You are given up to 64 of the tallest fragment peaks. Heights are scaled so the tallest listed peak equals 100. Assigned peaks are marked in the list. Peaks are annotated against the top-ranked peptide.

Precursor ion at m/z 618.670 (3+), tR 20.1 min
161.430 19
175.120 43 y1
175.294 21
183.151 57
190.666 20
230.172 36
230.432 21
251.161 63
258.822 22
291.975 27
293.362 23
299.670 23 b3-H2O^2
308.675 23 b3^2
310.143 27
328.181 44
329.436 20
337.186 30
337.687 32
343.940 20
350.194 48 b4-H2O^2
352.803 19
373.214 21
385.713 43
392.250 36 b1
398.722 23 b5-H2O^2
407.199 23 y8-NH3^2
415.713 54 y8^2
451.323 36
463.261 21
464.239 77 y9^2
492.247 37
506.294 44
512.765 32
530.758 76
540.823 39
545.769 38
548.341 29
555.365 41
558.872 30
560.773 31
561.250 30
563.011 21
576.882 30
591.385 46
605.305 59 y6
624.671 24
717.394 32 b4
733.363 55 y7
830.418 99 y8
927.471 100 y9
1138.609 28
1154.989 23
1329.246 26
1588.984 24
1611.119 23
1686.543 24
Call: (tmtpro)-SHSTPLPPQGSGQTR, probability 99%
Mods: a TMTpro tag on the N-terminus | Molecular formula: C72[13C]7H129N23[15N]2O26 | Bond coverage: 8 of 14 | Organism: Mus musculus

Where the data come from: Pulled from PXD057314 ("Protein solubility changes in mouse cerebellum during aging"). The sample was obtained from Mus musculus. Sample conditions: run type: fraction series; material: cerebellum; fraction: 54. The digesting enzyme was trypsin. Measured on Orbitrap Exploris 480 (HCD).